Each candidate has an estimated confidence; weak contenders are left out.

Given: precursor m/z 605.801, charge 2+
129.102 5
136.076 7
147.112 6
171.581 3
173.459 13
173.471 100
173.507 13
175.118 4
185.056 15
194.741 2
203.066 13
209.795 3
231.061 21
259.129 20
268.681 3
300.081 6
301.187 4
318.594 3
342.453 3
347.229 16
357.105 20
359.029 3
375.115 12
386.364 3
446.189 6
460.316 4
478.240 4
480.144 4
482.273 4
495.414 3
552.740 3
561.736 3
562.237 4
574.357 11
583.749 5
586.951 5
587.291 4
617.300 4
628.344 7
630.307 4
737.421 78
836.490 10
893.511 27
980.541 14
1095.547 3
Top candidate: DDSGVYNISLK (confident, 99%)
Monoisotopic mass: 1209.5877 Da
Matched intensity: 50%
Bond coverage: 8 of 10
Residues the ladder does not order: S9-L10
Annotation: 737.421 is y(6); 893.511 is y(8); 231.061 is b(2); 357.105 is b(4)-H2O; 347.229 is y(3); 980.541 is y(9); 203.066 is a(2); 375.115 is b(4); 574.357 is y(5); 836.490 is y(7); 136.076 is immonium Y; 300.081 is b(3)-H2O; 147.112 is y(1); 129.102 is y(1)-H2O; 460.316 is y(4)

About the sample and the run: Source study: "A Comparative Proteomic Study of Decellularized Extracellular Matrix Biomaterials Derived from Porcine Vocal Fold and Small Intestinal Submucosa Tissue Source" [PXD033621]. Organism of origin: Sus scrofa. Vocal fold dECM made by NaCl lysis, nuclease and isopropanol washes, then cryomilling. Lysates run as a single stacking gel band, reduced with DTT, alkylated with iodoacetic acid, trypsin digested. Nano-LC C18 3 h gradient, Orbitrap Fusion, HCD top speed. Conditions of this sample: material: vocal fold; treatment: native (not decellularized). Digested with trypsin. Acquired on Orbitrap Fusion.